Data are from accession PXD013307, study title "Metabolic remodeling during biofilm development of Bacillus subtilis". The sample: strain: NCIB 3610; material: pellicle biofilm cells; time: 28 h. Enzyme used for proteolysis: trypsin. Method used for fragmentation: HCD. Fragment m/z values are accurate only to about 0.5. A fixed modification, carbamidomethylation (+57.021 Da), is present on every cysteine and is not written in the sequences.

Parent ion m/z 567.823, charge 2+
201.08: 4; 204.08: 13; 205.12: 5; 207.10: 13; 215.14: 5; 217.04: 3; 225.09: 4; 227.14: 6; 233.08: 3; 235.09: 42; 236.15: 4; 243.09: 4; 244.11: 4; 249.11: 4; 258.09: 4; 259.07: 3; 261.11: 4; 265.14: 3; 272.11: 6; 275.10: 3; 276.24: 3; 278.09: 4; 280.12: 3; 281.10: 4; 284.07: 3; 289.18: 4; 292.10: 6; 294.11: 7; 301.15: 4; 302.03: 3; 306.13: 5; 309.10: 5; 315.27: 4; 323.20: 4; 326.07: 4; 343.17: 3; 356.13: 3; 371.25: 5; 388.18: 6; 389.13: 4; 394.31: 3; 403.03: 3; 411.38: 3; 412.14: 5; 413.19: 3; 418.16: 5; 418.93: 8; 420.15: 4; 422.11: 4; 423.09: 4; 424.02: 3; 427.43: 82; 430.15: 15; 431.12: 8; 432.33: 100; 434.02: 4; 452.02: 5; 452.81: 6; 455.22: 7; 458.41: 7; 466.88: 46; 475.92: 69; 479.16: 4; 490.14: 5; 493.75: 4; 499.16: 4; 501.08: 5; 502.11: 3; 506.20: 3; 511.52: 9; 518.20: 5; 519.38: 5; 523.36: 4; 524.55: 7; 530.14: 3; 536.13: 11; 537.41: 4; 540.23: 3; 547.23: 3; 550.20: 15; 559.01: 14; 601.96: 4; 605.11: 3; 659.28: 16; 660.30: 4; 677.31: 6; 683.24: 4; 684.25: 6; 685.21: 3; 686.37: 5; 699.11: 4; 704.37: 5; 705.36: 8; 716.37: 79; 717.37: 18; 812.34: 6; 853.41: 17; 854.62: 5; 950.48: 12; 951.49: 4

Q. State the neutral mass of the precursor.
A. Applying (m/z − 1.00728) × 2 yields 1133.631 Da.

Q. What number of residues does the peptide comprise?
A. 11 residues long.

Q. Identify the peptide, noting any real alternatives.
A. LAPHGGTLVNR
Conf.: 99%
Alternatives: none close

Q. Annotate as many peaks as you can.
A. {"289.18": "y2", "388.18": "y3", "659.28": "y6", "716.37": "y7", "853.41": "y8", "427.43": "y8²⁺", "950.48": "y9", "475.92": "y9²⁺", "511.52": "y10²⁺", "272.11": "y2-NH3", "466.88": "y9-H2O²⁺", "559.01": "precursor-H2O²⁺", "660.30": "y6 isotope", "717.37": "y7 isotope", "951.49": "y9 isotope"}